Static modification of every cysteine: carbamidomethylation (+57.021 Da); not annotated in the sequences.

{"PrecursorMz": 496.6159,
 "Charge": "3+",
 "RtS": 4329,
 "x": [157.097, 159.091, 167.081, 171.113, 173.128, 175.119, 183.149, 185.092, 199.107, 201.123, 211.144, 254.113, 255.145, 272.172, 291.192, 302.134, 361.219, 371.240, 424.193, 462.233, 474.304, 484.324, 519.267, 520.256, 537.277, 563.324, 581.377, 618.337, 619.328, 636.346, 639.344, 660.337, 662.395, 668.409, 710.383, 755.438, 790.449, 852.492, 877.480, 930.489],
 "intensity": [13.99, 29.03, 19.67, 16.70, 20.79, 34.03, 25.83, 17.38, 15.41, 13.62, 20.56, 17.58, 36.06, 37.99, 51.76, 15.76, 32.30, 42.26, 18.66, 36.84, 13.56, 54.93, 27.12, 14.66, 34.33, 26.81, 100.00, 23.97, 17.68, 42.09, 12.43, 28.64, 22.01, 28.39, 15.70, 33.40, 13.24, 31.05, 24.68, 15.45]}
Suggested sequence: QGHTIVPSSPLVPR (99%)
PTMs: none; Formula: C66H110N20O19; Calculated monoisotopic mass: 1486.8256 Da; Precursor mass error: +0.2 ppm; Share of listed intensity explained: 65%; Bonds covered: 10 of 13; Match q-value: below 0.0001; Protein match: Alanine--tRNA ligase (alaS, Q5LRU1); Precursor neutral mass: 1486.826 Da; Residues whose order the peaks leave open: Q1-T4
Peak identities:
- y1, 175.119
- y2, 272.172
- y3, 371.240
- y4, 484.324
- y5, 581.377
- y5 2+, 291.192
- y6, 668.409
- y7, 755.438
- y8, 852.492
- b4, 424.193
- b5, 537.277
- b6, 636.346
- y2-NH3, 255.145
- b5-H2O, 519.267
- b5-NH3, 520.256
- b6-H2O, 618.337
- internal-PS-CO, 157.097
- internal-PS-H2O, 167.081
- internal-PL-CO, 183.149
- internal-PS, 185.092
- internal-PL, 211.144

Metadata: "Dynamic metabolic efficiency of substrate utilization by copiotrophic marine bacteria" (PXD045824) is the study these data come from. Organisms in this study: Alteromonas macleodii and Ruegeria pomeroyi DSS-3. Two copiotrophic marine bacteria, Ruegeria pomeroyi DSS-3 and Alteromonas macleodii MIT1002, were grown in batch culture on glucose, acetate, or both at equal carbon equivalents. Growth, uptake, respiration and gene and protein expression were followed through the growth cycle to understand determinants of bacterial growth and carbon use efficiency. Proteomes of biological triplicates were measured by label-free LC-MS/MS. Recorded for this sample: strain: DSS-3; material: cells; medium: acetate. Cleaved with trypsin. Spectra from Orbitrap Fusion.